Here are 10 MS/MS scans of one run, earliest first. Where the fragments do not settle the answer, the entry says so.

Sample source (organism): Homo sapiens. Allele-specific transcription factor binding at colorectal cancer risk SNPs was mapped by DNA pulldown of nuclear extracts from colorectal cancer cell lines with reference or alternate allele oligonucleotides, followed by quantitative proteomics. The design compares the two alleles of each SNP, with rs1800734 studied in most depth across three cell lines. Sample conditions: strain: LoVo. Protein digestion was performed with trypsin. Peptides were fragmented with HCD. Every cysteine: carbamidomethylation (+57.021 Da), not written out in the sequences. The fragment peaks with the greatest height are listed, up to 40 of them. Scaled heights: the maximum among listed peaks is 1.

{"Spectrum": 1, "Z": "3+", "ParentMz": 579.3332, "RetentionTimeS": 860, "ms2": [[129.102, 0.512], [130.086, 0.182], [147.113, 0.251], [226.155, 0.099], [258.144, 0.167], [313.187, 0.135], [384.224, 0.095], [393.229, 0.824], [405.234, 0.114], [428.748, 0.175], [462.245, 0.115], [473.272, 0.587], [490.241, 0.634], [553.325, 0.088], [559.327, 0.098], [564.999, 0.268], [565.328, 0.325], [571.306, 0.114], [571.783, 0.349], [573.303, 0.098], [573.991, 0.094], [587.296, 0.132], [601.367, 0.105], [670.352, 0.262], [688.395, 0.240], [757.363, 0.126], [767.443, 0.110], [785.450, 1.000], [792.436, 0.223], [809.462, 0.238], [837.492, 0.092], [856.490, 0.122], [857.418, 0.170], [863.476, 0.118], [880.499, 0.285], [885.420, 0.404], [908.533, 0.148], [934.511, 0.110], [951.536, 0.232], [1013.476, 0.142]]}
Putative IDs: {"[Carbamyl]-KPQKVAGGAAPSKPASAK": "90%"}
Fragment matches: {"785.450": "y8", "393.229": "y8(2+)", "473.272": "y5", "129.102": "y1-18", "880.499": "b9", "147.113": "y1", "688.395": "y7", "809.462": "b8", "951.536": "b10", "792.436": "b8-17", "130.086": "y1-17", "428.748": "y9(2+)", "313.187": "int. PSK", "856.490": "y9", "863.476": "b9-17", "405.234": "b8(2+)", "934.511": "b10-17", "767.443": "y8-18", "601.367": "y6", "226.155": "int. KP", "384.224": "y8-18(2+)"}

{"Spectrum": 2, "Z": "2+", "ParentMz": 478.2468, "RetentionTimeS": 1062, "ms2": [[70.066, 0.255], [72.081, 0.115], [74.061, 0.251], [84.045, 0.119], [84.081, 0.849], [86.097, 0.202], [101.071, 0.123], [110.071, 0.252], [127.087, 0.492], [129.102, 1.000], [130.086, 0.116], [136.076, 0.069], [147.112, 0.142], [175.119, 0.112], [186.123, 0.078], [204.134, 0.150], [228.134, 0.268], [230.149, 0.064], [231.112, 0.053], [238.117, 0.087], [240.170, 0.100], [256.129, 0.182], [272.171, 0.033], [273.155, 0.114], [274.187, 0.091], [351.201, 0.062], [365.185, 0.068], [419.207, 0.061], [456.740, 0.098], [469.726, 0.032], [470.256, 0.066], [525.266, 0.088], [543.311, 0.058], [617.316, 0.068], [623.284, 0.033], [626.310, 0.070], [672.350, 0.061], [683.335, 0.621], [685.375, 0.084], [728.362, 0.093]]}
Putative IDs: {"[Carbamyl]-TKGTSSFGK": "99%"}
Fragment matches: {"129.102": "y1-18", "84.081": "K-17 immonium", "683.335": "y7", "74.061": "T immonium", "256.129": "b2-17", "204.134": "y2", "147.112": "y1", "130.086": "y1-17", "273.155": "b2", "525.266": "y5", "186.123": "y2-18", "626.310": "y6", "351.201": "y3"}

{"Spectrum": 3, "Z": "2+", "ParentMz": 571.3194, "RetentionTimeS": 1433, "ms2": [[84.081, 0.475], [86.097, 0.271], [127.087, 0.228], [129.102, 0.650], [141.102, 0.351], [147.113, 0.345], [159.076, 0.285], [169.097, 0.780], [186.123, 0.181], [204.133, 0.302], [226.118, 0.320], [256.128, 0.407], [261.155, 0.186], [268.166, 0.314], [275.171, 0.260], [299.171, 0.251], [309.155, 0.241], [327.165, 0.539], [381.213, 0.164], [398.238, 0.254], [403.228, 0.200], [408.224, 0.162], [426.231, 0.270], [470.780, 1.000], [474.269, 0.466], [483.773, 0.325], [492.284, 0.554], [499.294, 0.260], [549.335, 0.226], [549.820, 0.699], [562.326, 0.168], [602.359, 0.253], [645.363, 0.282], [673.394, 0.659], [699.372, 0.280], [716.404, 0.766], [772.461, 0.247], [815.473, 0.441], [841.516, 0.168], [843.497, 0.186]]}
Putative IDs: {"TGPAVAK[Carbamyl]AQAGK": "60%", "[Carbamyl]-TGPAVAKAQAGK": "35%"}
Fragment matches (first sequence): {"169.097": "int. PA", "716.404": "y7", "129.102": "y1-18", "492.284": "y10(2+)", "327.165": "b4", "84.081": "K-17 immonium", "474.269": "y5", "815.473": "y8", "256.128": "b3", "141.102": "int. PA-28", "147.113": "y1", "483.773": "y10-17(2+)", "226.118": "int. GPA", "268.166": "int. PAV", "204.133": "y2", "159.076": "b2", "645.363": "y6", "699.372": "y7-17", "426.231": "b5", "275.171": "y3", "398.238": "a5", "299.171": "a4", "309.155": "b4-18", "403.228": "y4", "186.123": "y2-18", "408.224": "b5-18"}

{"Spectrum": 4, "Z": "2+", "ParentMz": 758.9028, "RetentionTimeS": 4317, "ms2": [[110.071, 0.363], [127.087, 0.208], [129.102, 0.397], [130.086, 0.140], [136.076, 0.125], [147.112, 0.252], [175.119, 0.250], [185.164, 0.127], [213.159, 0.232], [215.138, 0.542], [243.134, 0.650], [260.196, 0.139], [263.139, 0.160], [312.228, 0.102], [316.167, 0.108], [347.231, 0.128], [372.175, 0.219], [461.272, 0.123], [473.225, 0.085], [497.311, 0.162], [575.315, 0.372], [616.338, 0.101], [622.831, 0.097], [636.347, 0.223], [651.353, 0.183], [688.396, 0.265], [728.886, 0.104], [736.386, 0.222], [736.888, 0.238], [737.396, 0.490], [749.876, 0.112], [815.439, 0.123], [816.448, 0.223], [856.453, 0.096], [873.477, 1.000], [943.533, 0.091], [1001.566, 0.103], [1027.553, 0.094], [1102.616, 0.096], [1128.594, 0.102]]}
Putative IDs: {"[Carbamyl]-LEETKGQINNSIK": "95%"}
Fragment matches: {"873.477": "y8", "129.102": "a1", "575.315": "y5", "688.396": "y6", "147.112": "y1", "816.448": "y7", "130.086": "y1-17", "260.196": "y2", "347.231": "y3", "461.272": "y4", "1001.566": "y9", "616.338": "y11(2+)", "856.453": "y8-17", "1102.616": "y10"}

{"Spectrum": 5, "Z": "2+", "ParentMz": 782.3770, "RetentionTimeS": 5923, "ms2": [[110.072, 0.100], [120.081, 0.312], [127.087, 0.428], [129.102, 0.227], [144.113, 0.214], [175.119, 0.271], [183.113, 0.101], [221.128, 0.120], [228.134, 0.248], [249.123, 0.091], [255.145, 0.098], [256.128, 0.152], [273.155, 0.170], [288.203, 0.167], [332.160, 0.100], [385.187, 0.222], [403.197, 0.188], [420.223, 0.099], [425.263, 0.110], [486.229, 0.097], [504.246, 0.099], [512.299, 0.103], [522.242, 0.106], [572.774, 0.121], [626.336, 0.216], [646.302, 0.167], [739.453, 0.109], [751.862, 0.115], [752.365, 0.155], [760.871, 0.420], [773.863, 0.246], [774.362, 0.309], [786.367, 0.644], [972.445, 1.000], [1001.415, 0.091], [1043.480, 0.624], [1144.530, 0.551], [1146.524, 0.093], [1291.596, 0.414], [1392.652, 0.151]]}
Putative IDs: {"[Carbamyl]-KTFTAWCNSHLR": "99%"}
Fragment matches: {"972.445": "y7", "786.367": "y6", "1043.480": "y8", "1144.530": "y9", "1291.596": "y10", "120.081": "F immonium", "774.362": "p-17(2+) isotope", "175.119": "y1", "773.863": "p-17(2+)", "626.336": "y5", "144.113": "a1", "403.197": "b3-17", "273.155": "b2", "646.302": "y10(2+)", "288.203": "y2", "256.128": "b2-17", "1392.652": "y11", "572.774": "y9(2+)", "221.128": "int. TF-28", "425.263": "y3", "522.242": "y8(2+)", "512.299": "y4", "110.072": "H immonium", "420.223": "b3", "504.246": "b4-17", "255.145": "b2-18", "249.123": "int. TF"}

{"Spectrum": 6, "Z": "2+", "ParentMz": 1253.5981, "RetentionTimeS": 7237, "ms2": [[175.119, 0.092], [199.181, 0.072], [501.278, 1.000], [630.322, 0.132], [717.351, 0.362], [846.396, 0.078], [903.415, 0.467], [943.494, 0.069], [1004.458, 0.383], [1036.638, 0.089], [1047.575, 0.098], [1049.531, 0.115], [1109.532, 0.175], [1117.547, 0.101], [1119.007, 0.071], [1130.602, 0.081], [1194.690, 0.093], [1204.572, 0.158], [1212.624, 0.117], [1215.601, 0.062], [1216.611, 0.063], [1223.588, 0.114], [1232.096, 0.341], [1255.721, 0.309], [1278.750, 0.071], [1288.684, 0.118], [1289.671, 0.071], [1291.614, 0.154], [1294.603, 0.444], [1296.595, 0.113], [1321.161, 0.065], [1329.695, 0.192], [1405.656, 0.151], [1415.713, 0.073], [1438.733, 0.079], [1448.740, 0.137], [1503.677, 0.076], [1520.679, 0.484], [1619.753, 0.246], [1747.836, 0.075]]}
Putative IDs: {"[Carbamyl]-IISANGCKVDNSSLTGESEPQTR": "99%"}
Fragment matches: {"501.278": "y4", "1520.679": "y14", "903.415": "y8", "1004.458": "y9", "717.351": "y6", "1619.753": "y15", "1204.572": "y11", "1291.614": "y12", "1405.656": "y13", "630.322": "y5", "1117.547": "y10", "175.119": "y1", "846.396": "y7", "1747.836": "y16", "1119.007": "y21(2+)"}

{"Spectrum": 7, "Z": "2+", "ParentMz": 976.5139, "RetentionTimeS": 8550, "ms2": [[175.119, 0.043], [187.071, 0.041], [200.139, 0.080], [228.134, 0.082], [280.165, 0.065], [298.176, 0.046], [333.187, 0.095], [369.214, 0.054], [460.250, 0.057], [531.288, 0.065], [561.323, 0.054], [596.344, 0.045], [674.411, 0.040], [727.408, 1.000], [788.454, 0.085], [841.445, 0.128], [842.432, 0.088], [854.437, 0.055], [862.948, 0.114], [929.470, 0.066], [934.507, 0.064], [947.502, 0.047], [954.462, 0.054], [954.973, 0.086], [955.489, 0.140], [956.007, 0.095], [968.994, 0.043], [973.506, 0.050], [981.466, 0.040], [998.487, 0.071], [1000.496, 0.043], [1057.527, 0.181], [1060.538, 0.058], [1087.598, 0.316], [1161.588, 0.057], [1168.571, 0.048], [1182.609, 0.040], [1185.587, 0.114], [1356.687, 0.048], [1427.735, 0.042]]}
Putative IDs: {"[Carbamyl]-NLPSLAKQGASDPPTVASR": "65%", "NLPSLAK[Carbamyl]QGASDPPTVASR": "30%"}
Fragment matches (first sequence): {"727.408": "y7", "1057.527": "y11", "841.445": "y17(2+)", "1185.587": "y12", "333.187": "y3", "842.432": "y8", "200.139": "int. AK", "929.470": "y9", "280.165": "int. LPS-18", "934.507": "b9-18", "369.214": "int. PSLA", "1168.571": "y12-17", "298.176": "int. LPS", "1000.496": "y10", "175.119": "y1"}

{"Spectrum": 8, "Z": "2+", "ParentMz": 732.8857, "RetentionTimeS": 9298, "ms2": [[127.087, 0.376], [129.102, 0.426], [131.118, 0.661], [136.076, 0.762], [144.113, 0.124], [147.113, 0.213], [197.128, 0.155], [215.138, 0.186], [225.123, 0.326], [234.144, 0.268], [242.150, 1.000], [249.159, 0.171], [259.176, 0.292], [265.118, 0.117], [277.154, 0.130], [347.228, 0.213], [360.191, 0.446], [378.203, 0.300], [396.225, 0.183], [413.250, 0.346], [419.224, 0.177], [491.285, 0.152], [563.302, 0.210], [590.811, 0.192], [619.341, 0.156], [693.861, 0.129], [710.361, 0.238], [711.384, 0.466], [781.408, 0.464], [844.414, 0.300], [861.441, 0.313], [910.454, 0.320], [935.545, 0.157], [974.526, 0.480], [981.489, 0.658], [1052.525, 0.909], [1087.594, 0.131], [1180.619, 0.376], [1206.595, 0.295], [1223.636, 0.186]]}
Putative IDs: {"[Carbamyl]-LQKAAEAFSELSK": "90%", "LQK[Carbamyl]AAEAFSELSK": "5%"}
Fragment matches (first sequence): {"1052.525": "y10", "981.489": "y9", "781.408": "y7", "129.102": "a1", "1180.619": "y11", "413.250": "b3", "910.454": "y8", "378.203": "b7(2+)", "234.144": "y2", "147.113": "y1", "347.228": "y3", "563.302": "y5", "590.811": "y11(2+)", "396.225": "b3-17"}

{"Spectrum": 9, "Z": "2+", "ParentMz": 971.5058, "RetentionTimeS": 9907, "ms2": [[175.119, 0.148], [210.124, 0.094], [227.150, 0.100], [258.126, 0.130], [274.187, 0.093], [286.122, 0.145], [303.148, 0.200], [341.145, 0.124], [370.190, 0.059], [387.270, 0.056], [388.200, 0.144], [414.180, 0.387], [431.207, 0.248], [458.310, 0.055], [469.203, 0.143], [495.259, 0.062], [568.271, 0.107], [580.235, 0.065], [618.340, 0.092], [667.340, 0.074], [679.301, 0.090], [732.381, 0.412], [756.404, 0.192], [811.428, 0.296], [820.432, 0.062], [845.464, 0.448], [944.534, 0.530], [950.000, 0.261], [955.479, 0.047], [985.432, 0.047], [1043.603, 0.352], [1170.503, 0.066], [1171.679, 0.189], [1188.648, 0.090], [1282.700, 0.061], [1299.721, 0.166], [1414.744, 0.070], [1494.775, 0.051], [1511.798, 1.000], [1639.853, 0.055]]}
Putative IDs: {"[Carbamyl]-KMQPDQQVVINCAIVR": "99%"}
Fragment matches: {"1511.798": "y13", "944.534": "y8", "845.464": "y7", "732.381": "y6", "414.180": "b3-17", "1043.603": "y9", "811.428": "y14-18(2+)", "431.207": "b3", "303.148": "b2", "756.404": "y13(2+)", "1299.721": "y11", "175.119": "y1", "286.122": "b2-17", "469.203": "int. QPDQ", "341.145": "int. QPD", "568.271": "int. PDQQV", "274.187": "y2", "618.340": "y5", "667.340": "int. PDQQVV", "1414.744": "y12", "820.432": "y14(2+)", "1282.700": "y11-17", "387.270": "y3", "1639.853": "y14", "458.310": "y4", "1494.775": "y13-17"}

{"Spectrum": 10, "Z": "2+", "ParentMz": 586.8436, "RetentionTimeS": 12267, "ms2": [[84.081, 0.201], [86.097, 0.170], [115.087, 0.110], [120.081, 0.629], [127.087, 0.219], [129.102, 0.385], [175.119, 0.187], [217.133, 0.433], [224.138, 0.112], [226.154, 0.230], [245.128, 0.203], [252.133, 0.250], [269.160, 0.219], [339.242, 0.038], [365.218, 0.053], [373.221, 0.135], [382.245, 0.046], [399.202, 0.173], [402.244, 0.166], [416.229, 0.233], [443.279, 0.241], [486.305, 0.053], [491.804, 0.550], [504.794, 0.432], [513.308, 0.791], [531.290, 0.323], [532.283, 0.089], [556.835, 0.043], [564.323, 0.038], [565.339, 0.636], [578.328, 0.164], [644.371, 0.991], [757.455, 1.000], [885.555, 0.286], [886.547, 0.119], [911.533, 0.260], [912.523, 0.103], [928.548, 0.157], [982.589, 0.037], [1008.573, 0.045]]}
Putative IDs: {"[Carbamyl]-FPKILENLR": "99%"}
Fragment matches: {"757.455": "y6", "644.371": "y5", "120.081": "F immonium", "491.804": "y8(2+)", "531.290": "y4", "885.555": "y7", "443.279": "y7(2+)", "416.229": "b3", "226.154": "int. PK", "84.081": "K-17 immonium", "175.119": "y1", "399.202": "b3-17", "86.097": "L/I immonium", "402.244": "y3", "578.328": "p-17(2+)"}